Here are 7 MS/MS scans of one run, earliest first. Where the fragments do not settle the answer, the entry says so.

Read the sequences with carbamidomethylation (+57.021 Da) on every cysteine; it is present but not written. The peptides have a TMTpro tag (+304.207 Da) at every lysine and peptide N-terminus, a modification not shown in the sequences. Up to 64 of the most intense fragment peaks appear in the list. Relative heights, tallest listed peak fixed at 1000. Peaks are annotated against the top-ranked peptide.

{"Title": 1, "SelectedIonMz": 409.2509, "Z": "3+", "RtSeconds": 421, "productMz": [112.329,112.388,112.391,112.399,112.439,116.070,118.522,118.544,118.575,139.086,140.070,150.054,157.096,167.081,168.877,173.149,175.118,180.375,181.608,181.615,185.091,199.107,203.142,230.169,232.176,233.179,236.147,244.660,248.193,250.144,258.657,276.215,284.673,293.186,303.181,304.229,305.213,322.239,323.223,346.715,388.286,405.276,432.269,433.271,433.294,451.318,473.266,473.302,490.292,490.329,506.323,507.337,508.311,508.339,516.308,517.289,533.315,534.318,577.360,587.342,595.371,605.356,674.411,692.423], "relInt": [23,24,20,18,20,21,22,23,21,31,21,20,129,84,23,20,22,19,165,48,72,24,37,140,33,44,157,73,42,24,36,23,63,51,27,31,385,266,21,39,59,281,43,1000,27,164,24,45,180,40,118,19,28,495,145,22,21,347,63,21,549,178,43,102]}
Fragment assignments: nothing assigned
Likeliest peptide: no confident match

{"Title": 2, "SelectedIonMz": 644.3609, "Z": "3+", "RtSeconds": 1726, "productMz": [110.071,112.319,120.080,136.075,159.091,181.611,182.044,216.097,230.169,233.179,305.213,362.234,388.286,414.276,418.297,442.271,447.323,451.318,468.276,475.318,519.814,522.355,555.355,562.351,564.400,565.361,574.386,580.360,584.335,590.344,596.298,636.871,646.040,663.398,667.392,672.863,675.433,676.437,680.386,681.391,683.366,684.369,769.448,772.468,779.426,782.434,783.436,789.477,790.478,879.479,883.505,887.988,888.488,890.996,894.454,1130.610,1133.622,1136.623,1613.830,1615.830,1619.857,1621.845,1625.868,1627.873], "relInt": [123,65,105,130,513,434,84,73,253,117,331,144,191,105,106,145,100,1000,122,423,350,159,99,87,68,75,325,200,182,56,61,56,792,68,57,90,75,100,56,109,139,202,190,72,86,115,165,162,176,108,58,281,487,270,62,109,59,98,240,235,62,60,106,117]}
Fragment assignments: nothing assigned
Likeliest peptide: unassigned

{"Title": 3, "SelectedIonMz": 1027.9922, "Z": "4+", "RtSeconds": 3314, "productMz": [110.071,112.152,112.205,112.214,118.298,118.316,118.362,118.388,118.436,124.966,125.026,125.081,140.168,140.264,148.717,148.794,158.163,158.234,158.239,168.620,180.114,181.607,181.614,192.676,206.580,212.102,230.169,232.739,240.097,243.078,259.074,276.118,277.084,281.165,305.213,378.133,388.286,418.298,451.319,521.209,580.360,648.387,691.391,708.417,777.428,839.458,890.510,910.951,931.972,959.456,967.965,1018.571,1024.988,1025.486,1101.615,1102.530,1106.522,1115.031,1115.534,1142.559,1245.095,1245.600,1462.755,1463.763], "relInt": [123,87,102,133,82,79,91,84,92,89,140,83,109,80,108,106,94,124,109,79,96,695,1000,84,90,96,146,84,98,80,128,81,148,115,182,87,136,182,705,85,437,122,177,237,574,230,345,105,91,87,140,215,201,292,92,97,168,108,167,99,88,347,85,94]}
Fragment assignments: nothing assigned
Likeliest peptide: none found

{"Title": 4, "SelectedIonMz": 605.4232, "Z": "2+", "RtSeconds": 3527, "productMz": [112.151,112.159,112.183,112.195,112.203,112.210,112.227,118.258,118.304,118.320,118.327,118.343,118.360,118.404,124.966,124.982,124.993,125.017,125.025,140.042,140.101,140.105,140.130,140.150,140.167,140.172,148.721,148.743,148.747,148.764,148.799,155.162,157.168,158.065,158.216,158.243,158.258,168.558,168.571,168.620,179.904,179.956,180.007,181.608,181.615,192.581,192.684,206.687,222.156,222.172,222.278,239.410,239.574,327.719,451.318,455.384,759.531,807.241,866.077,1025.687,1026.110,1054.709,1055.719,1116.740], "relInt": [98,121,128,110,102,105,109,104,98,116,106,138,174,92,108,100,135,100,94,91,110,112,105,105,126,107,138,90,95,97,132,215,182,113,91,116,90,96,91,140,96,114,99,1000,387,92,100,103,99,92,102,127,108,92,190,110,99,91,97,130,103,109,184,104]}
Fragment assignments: nothing assigned
Likeliest peptide: none found

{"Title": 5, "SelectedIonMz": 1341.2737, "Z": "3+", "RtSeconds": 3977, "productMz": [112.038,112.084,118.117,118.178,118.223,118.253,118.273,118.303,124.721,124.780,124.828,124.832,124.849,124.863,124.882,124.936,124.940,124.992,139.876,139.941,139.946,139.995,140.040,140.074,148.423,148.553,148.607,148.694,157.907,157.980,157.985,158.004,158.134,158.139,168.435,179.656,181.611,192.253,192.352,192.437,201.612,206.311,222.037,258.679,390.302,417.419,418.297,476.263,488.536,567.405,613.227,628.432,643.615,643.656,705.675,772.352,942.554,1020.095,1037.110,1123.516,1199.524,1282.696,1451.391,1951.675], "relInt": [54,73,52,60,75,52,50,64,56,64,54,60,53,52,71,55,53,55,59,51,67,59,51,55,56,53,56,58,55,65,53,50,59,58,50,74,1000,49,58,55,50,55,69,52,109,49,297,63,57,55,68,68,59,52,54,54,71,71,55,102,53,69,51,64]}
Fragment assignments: 476.263: y(4) | 1123.516: y(9) | 418.297: b(1) +L | 628.432: b(3) +PI | 942.554: b(7) | 1282.696: b(11) | 390.302: a(1)
Likeliest peptide: LPIEGAGAPGDPMDQEDLGPCSEEEEFQQDVMAR
Est. probability: 60%

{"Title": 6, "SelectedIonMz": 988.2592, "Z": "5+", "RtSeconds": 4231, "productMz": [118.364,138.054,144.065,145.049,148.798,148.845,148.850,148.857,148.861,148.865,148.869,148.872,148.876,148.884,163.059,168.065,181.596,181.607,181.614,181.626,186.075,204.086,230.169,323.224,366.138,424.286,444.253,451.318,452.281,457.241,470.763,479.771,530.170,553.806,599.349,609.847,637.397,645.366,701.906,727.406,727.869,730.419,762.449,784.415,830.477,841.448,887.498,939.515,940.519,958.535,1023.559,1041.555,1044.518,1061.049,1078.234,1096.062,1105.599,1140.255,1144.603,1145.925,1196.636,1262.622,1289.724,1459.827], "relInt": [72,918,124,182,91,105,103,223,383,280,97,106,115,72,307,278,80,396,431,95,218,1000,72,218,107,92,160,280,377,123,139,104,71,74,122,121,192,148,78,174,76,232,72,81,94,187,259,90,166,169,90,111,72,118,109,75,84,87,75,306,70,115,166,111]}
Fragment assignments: nothing assigned
Likeliest peptide: none found

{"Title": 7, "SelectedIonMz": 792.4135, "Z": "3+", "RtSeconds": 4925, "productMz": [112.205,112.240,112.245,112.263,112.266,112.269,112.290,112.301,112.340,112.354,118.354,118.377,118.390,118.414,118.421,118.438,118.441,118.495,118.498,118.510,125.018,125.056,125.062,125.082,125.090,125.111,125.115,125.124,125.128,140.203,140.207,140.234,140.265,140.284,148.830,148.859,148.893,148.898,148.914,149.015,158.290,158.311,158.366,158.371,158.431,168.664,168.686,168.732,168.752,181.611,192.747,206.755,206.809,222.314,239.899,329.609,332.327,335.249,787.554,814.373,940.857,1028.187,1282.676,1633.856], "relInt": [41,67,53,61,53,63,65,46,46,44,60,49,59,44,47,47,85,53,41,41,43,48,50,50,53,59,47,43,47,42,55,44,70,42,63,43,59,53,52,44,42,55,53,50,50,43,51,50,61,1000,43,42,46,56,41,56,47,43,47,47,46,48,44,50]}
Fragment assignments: nothing assigned
Likeliest peptide: no reliable match

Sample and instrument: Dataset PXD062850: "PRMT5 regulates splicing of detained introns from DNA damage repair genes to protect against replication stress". In terms of species, the sample is from Homo sapiens. Sample details: material: Merkel cell carcinoma cells. Digestion of the proteins employed trypsin. MS instrument: Orbitrap Eclipse | fragmentation: HCD.